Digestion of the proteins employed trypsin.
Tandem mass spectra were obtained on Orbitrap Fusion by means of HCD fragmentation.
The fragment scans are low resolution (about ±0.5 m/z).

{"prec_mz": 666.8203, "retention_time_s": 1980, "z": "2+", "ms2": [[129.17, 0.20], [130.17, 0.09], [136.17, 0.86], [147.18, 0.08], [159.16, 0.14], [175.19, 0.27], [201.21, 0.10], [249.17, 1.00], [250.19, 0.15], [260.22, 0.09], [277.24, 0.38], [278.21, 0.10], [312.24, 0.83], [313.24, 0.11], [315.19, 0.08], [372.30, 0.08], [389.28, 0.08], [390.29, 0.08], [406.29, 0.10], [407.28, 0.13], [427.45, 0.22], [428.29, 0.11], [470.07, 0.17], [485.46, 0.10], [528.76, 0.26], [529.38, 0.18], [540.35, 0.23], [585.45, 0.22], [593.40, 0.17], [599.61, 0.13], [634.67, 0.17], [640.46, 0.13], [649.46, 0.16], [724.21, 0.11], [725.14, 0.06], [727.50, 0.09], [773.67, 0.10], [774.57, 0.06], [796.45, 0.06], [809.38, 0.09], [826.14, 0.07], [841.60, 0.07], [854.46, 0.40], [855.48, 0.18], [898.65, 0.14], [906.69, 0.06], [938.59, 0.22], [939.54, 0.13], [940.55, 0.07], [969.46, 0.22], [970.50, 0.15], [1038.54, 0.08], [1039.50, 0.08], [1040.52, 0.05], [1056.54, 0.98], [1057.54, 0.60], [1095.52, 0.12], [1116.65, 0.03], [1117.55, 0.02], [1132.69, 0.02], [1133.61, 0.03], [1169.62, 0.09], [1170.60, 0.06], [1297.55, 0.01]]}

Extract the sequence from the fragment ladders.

Taking the precursor at m/z 666.8203 with its charge of 2+, we get a neutral mass of 1331.626 Da.

Start at 19.018 (water plus a proton) and follow the y series from the C-terminus:
y1 175.19: +156.17 = R
y2 312.24: +137.05 = H
y4 540.35: +228.11 = a gap (could be D + L/I, or E + V, or M + P, or N + N, in either order)
y6 854.46: +314.11 = a gap (could be K/Q + W, in either order)
y7 969.46: +115.00 = D
y8 1056.54: +87.08 = S
y9 1169.62: +113.08 = L/I
How far from the last y ion to MH+? 163.01 = Y

Sequence with mass gaps: YLSD[314.11 Da][228.11 Da]HR. Leu and Ile weigh the same, so both are written L.

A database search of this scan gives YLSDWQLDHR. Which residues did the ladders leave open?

Gap 314.11 -> WQ (314.138)
Gap 228.11 -> LD (228.111)
Calculated mass 1331.626 Da; observed 1331.626 Da.

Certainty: near certain
Assignments: 159.16 = immonium W, 175.19 = y1, 249.17 = a2, 260.22 = b2-NH3, 277.24 = b2, 312.24 = y2, 485.46 = y7++, 528.76 = y8++, 540.35 = y4, 585.45 = y9++, 854.46 = y6, 855.48 = y6 isotope, 969.46 = y7, 970.50 = y7 isotope, 1038.54 = y8-H2O, 1039.50 = y8-NH3, 1040.52 = y8-NH3 isotope, 1056.54 = y8, 1057.54 = y8 isotope, 1169.62 = y9, 1170.60 = y9 isotope